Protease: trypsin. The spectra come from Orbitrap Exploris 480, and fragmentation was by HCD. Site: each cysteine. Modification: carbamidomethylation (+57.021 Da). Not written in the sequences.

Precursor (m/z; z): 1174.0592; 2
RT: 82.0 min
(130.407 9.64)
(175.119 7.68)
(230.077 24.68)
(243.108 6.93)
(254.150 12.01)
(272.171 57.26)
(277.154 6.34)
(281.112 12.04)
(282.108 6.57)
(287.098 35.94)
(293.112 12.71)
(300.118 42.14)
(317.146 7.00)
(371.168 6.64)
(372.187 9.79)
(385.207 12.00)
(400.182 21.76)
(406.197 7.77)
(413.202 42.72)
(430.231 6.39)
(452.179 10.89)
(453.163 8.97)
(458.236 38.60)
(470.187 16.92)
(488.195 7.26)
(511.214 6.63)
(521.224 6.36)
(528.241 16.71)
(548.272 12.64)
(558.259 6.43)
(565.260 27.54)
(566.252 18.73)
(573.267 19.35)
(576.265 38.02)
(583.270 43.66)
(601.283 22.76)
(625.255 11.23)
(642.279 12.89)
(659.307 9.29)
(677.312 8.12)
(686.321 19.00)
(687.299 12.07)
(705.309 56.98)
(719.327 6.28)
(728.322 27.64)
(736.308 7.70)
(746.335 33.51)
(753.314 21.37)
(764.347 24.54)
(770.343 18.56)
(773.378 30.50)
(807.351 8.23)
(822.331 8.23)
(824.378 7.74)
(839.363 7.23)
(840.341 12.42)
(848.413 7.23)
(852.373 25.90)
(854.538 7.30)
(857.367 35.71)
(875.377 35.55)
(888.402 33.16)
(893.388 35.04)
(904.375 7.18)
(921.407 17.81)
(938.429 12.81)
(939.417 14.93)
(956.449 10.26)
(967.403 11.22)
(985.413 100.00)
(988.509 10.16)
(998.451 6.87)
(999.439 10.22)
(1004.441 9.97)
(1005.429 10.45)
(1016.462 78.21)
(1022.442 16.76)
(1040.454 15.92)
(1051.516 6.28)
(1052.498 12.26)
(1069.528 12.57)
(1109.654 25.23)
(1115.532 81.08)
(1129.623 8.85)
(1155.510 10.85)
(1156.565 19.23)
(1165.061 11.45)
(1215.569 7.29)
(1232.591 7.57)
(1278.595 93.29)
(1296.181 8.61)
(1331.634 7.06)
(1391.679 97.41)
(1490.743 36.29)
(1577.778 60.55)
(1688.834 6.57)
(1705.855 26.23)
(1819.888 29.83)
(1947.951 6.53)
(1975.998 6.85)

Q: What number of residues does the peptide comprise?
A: A total of 21 residues.

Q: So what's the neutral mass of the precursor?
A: By the relation M = (m/z − 1.00728) × 2, M is 2346.104 Da.

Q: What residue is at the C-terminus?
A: Arginine, i.e. R.

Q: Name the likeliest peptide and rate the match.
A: NDGLQNQSVLYVQDSLDGEPR
Conf.: 99%
Close rivals: none found

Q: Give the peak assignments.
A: y1 (175.119), b2 (230.077), int QN (243.108), y2 (272.171), int LY (277.154), b3 (287.098), int QNQ (371.168), a4 (372.187), b4 (400.182), y4 (458.236), b5-NH3 (511.214), b5 (528.241), y5 (573.267), b6-NH3 (625.255), b6 (642.279), b7-NH3 (753.314), b7 (770.343), y7 (773.378), b8-H2O (839.363), b8-NH3 (840.341), b8 (857.367), y8 (888.402), b9-H2O (938.429), b9-NH3 (939.417), b9 (956.449), y9-H2O (998.451), y9-NH3 (999.439), y9 (1016.462), b10-H2O (1051.516), b10-NH3 (1052.498), b10 (1069.528), y10 (1115.532), p-H2O++ (1165.061), b11-NH3 (1215.569), b11 (1232.591), y11 (1278.595), y12 (1391.679), y13 (1490.743), y14 (1577.778), y16 (1819.888), y17 (1947.951)

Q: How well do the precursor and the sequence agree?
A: Using the theoretical m/z of 1174.0617, one obtains an error of -2.1 ppm.

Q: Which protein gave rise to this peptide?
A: prolyl oligopeptidase (HMPREF2531_00369, A0A139LU98, Bacteroides intestinalis), residues 112 to 132 (not unique: other genes encoding it, 4).

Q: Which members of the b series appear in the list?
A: b2, b3, b4, b5, b6, b7, b8, b9, b10 and b11.